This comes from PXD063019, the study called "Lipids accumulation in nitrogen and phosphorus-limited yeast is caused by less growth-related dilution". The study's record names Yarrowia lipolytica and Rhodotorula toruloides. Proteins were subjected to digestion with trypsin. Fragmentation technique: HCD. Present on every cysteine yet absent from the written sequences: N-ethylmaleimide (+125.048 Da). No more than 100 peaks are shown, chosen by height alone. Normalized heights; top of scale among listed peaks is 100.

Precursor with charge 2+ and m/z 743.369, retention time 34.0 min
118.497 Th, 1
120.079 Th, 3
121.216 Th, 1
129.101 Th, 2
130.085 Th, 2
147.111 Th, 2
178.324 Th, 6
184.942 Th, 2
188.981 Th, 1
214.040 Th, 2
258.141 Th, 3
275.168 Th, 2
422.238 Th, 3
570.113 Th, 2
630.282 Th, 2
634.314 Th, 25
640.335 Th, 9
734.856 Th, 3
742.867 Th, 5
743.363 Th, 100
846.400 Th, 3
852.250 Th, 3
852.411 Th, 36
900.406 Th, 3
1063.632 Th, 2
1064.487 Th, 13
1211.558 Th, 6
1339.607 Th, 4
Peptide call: SRAPVEPDPDFQK
Posterior probability: 90%
Elemental formula: C65H100N18O22 | Calculated monoisotopic mass: 1484.7260 Da | Bond coverage: 5 of 12 | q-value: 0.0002 | Neutral mass: 1484.723 Da
Peak assignments: y1+ (147.111) | y2+ (275.168) | y3+ (422.238) | y5+ (634.314) | y7+ (846.400) | b6+ (640.335) | b8+ (852.411) | b10+ (1064.487) | b11+ (1211.558) | b12+ (1339.607) | y1-H2O+ (129.101) | y1-NH3+ (130.085) | y2-NH3+ (258.141) | prec-NH3++ (734.856) | prec++ (743.363) | F immonium (120.079)